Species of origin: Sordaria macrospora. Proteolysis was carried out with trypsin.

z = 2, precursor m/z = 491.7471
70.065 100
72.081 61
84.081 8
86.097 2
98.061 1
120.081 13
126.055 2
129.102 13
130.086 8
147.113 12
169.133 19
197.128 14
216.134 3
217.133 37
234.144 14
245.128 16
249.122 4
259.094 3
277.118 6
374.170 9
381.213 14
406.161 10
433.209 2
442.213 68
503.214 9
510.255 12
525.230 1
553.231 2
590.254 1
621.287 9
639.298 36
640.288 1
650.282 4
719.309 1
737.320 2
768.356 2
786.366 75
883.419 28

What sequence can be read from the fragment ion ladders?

A neutral mass of 981.480 Da follows from the precursor at m/z 491.7471 with charge 2+.

Starting from water plus a proton (19.018), the y series reads from the C-terminus:
y1 147.113: +128.095 = K
y2 234.144: +87.031 = S
y3 381.213: +147.069 = F
y4 510.255: +129.042 = E
y5 639.298: +129.043 = E
y6 786.366: +147.068 = F
y7 883.419: +97.053 = P
From the final y ion to the full peptide (MH+): 99.07 = V

Peptide matched to the spectrum: VPFEEFSK, computed mass 981.481 Da.

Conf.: very high, 99%
Ion assignments:
mz,ion
147.113,y1
234.144,y2
381.213,y3
510.255,y4
639.298,y5
786.366,y6
883.419,y7
442.213,y7++
197.128,b2
129.102,y1-H2O
130.086,y1-NH3
216.134,y2-H2O
621.287,y5-H2O
768.356,y6-H2O
433.209,y7-H2O++
169.133,a2
217.133,internal PF-CO
245.128,internal PF
249.122,internal FE-CO
259.094,internal EE
277.118,internal FE
374.170,internal PFE
406.161,internal FEE
503.214,internal PFEE
553.231,internal FEEF
650.282,internal PFEEF
70.065,P immonium
72.081,V immonium
84.081,K-NH3 immonium
120.081,F immonium